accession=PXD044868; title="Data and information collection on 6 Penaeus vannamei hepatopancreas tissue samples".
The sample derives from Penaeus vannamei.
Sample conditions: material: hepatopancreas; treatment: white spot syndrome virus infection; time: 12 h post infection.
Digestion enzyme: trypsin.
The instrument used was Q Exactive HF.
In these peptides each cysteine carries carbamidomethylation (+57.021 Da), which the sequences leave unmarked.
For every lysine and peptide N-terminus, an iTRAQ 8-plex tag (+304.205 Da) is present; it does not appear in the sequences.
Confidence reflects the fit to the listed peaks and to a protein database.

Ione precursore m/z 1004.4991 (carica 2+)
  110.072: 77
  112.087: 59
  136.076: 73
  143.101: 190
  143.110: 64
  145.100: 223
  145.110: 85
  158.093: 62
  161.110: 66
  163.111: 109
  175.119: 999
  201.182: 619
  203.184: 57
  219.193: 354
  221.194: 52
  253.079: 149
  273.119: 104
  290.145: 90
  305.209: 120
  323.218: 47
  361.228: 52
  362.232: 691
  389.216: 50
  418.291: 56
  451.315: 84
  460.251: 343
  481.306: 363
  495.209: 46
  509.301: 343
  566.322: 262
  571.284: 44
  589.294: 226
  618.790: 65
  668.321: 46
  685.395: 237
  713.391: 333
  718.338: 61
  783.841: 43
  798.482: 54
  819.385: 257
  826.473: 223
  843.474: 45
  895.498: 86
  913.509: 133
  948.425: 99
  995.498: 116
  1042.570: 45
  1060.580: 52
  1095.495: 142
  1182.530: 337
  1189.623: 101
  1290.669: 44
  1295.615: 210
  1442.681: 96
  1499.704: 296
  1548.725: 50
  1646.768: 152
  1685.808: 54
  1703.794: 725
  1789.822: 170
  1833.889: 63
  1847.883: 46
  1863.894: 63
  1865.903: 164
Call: GFGFLSFETEEAVDR
Est. probability: 99%
Elemental formula: C84[13C]7H134N21[15N]O29
Error: -2.8 ppm
Intensity explained: 63%
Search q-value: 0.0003
Measured neutral mass: 2006.984 Da
Order not shown by the fragments: none
Fragment ions: {"112.087": "R-NH3 immonium", "158.093": "y1-NH3", "175.119": "y1", "273.119": "y2-NH3", "290.145": "y2", "362.232": "b1", "389.216": "y3", "460.251": "y4", "481.306": "a2", "509.301": "b2", "566.322": "b3", "571.284": "y5-H2O", "589.294": "y5", "685.395": "a4", "713.391": "b4", "718.338": "y6", "798.482": "a5", "819.385": "y7", "826.473": "b5", "895.498": "b6-H2O", "913.509": "b6", "948.425": "y8", "995.498": "prec-H2O 2+", "1042.570": "b7-H2O", "1060.580": "b7", "1095.495": "y9", "1182.530": "y10", "1189.623": "b8", "1290.669": "b9", "1295.615": "y11", "1442.681": "y12", "1499.704": "y13", "1646.768": "y14", "1833.889": "b14"}